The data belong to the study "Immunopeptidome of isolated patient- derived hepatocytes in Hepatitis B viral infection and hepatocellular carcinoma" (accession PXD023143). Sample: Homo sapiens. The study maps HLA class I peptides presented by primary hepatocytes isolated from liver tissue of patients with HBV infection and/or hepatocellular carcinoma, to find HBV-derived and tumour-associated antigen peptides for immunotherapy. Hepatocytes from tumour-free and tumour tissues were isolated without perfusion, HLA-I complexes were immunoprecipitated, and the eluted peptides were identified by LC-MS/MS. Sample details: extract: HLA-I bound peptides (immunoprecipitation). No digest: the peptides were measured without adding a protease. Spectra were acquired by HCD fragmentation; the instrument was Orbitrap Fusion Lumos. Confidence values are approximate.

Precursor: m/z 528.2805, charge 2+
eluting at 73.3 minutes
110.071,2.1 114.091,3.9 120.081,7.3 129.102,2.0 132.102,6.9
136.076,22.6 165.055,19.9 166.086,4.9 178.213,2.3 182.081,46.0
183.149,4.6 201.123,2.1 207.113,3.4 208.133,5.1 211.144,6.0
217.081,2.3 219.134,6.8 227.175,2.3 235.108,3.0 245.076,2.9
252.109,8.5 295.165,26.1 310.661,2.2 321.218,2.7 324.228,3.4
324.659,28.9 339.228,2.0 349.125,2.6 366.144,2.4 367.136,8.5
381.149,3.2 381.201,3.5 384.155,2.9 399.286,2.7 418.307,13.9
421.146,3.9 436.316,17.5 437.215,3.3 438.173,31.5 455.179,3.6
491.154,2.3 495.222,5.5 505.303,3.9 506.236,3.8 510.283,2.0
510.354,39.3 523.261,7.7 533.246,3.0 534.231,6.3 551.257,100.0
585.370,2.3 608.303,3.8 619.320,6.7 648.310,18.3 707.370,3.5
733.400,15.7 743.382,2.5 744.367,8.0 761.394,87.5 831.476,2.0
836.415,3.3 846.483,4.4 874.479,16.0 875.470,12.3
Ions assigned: 551.257 b5 | 761.394 b7 | 182.081 y1 | 438.173 b4 | 324.659 b6^2+ | 295.165 y2 | 136.076 imm(Y) | 648.310 b6 | 874.479 b8 | 733.400 a7 | 252.109 b2 | 367.136 b3 | 744.367 b7-NH3 | 523.261 a5 | 534.231 b5-NH3 | 211.144 int. LP | 183.149 int. LP-CO | 846.483 a8 | 505.303 y4 | 421.146 b4-NH3 | 381.201 b7^2+ | 324.228 int. LPL | 437.215 int. HDAL | 533.246 b5-H2O | 349.125 b3-H2O | 743.382 b7-H2O | 227.175 int. LL | 110.071 imm(H)
Proposed peptide: NHDALPLLY
How sure: very strong
Share of listed intensity explained: 69%
Cleavages seen: 7 of 8
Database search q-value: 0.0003
Protein: 5'-3' exoribonuclease 1 (XRN1, Q8IZH2)
Protein positions: 303-311
Protein's organism: Homo sapiens
Measured neutral mass: 1054.546 Da
Stretches of unproven order: N1-H2